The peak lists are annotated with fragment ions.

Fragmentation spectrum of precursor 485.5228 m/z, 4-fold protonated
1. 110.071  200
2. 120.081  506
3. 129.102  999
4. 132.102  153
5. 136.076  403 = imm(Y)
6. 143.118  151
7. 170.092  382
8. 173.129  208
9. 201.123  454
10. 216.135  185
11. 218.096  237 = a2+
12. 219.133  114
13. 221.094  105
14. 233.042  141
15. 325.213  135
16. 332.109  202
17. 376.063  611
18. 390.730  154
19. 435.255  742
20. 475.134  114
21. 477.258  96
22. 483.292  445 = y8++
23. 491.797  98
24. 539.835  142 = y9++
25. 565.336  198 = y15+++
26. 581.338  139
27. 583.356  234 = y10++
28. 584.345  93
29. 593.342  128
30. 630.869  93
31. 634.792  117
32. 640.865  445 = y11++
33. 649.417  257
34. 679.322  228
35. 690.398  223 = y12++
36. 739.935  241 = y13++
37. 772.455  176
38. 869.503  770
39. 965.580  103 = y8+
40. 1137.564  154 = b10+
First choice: NMSKVVDSLYNKAKKLT [99%]
Modified residues: none; Molecular formula: C85H147N23O26S; Calculated mass: 1938.0608 Da; Precursor mass error: +0.6 ppm; Intensity explained: 27%; Bonds covered: 8 of 16; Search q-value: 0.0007; Taxon: Homo sapiens; Precursor neutral mass: 1938.062 Da; Residues whose order the peaks leave open: N1-M2, S3-K4, N11-T17

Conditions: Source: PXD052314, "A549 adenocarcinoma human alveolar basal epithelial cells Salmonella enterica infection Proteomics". Species in the dataset: Escherichia coli and Homo sapiens. Sample details: strain: A549; material: cells. Protease digestion: not performed. Tandem mass spectra were obtained on Orbitrap Exploris 480 by means of HCD fragmentation.